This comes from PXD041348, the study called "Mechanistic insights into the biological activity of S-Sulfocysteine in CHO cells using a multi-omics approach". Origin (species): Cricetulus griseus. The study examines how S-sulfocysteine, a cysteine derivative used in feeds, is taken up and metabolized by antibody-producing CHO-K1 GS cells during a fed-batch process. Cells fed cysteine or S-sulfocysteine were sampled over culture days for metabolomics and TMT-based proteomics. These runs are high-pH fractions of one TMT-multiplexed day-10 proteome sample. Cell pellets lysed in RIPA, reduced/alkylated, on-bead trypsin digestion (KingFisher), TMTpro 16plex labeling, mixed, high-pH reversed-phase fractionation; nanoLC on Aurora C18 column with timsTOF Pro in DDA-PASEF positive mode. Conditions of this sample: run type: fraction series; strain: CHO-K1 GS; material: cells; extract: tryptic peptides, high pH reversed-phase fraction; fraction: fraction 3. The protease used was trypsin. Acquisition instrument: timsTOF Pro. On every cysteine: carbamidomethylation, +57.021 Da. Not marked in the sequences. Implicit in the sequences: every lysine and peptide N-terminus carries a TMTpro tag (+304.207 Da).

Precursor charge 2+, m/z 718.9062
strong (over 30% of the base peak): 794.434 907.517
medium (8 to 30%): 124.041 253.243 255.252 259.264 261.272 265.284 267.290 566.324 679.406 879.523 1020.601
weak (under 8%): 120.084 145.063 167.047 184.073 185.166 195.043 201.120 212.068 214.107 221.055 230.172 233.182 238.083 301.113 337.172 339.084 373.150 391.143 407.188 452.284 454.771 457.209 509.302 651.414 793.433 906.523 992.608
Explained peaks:
y3-NH3 301.11
b1 452.28
b2 509.30
b3 566.32
a4 651.41
b4 679.41
b5 794.43
a6 879.52
b6 907.52
a7 992.61
b7 1020.60
Best hit: FGGIDILVNNA [0.99]
Modifications: only the fixed ones | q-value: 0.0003 | Cleavage: one end was not made by the enzyme